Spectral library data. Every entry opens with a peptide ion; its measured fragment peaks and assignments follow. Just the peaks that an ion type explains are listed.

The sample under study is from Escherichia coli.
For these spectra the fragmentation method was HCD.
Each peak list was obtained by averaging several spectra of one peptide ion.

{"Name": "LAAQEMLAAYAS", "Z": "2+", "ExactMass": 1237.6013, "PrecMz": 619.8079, "mass_to_charge": [106.050, 136.076, 157.134, 159.077, 177.087, 185.129, 256.166, 322.140, 627.283, 757.393, 828.430, 899.467], "ab": [9, 100, 7, 9, 17, 10, 4, 5, 4, 9, 13, 8], "ion": ["y1", "imm. Y", "a2", "y2-H2O", "y2", "b2", "b3", "y3-H2O", "b6-NH3", "b7", "b8", "b9"]}
Chance of being right: 99%

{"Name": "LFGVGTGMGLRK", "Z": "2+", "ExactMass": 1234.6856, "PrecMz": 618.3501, "mass_to_charge": [86.097, 104.053, 120.081, 129.102, 147.113, 233.165, 261.160, 318.182, 410.229, 473.320, 488.277, 561.810, 762.428, 819.451, 918.515, 975.544, 1122.608], "ab": [100, 6, 56, 28, 8, 58, 28, 36, 6, 5, 14, 14, 11, 54, 8, 41, 5], "ion": ["imm. L/I", "imm. M", "imm. F", "y1-H2O", "y1", "a2", "b2", "b3", "y8++", "y4", "y10++", "y11++", "y7", "y8", "y9", "y10", "y11"]}
Chance of being right: 99%

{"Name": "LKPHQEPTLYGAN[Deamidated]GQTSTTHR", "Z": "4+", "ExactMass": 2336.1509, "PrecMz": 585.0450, "mass_to_charge": [101.071, 110.071, 129.066, 136.076, 145.061, 171.113, 173.056, 175.119, 181.097, 186.088, 197.128, 199.108, 215.140, 221.092, 235.119, 242.186, 292.130, 312.177, 363.178, 407.199, 413.226, 444.221, 457.250, 466.255, 492.729, 493.223, 501.734, 514.274, 537.252, 565.764, 589.275, 601.306, 690.323, 702.353, 733.400, 813.390, 830.416, 870.412, 887.435, 913.493, 931.503, 1002.461, 1044.593, 1130.518], "ab": [21, 17, 12, 100, 9, 7, 8, 40, 9, 10, 8, 7, 8, 25, 33, 9, 7, 13, 17, 9, 18, 7, 7, 6, 6, 18, 15, 28, 6, 8, 6, 49, 9, 51, 8, 7, 18, 8, 20, 7, 9, 26, 7, 13], "ion": ["imm. Q", "imm. H", "int. GA", "imm. Y", "int. N[Deamidated]G-CO", "int. PT-CO", "int. N[Deamidated]G", "y1", "int. PT-H2O", "int. GQ", "int. TL-H2O", "int. PT", "int. TL", "int. YG", "int. PH", "b2", "int. YGA", "y2", "int. PHQ", "y7-NH3++", "y3", "y8++", "b8-H2O++", "b8++", "y9-H2O++", "y9-NH3++", "y9++", "y4", "y10++", "y11++", "int. PHQEP", "y5", "int. PHQEPT", "y6", "b6", "y7-NH3", "y7", "y8-NH3", "y8", "b8-H2O", "b8", "y9", "b9", "y11"]}
Chance of being right: 98%

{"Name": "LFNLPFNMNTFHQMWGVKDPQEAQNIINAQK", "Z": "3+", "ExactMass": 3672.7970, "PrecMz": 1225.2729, "mass_to_charge": [258.146, 261.160, 262.119, 346.210, 359.173, 375.203, 460.251, 488.288, 573.339, 677.359, 800.462, 928.528, 999.556, 1100.535, 1128.600, 1219.595, 1336.681, 1353.713, 1364.649, 1414.695, 1468.738, 1471.718, 1585.255, 1593.764, 1596.820, 1597.824], "ab": [5, 32, 14, 5, 7, 100, 13, 11, 13, 6, 8, 10, 11, 6, 6, 7, 7, 53, 6, 7, 14, 7, 17, 49, 9, 10], "ion": ["y2-NH3", "b2", "int. FN", "y3", "int. PFN", "b3", "y4", "b4", "y5", "y12++", "y7", "y8", "y9", "y28+++", "y10", "p-NH3+++", "y12-NH3", "y12", "b23-H2O++", "y24++", "y13", "y25++", "y27-NH3++", "y27++", "y14", "y14 iso1"]}
Chance of being right: 99%

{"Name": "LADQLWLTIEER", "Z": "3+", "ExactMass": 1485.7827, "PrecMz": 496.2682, "mass_to_charge": [157.134, 158.093, 159.092, 175.120, 185.130, 304.163, 315.131, 357.176, 433.206, 541.298, 546.291, 647.339, 727.381, 742.411, 760.424, 928.487, 946.499], "ab": [26, 11, 87, 40, 20, 40, 19, 13, 44, 17, 40, 100, 12, 16, 42, 16, 10], "ion": ["a2", "y1-NH3", "imm. W", "y1", "b2", "y2", "int. ADQ", "int. DQL", "y3", "b5", "y4", "y5", "b6", "y6-H2O", "y6", "y7-H2O", "y7"]}
Chance of being right: 99%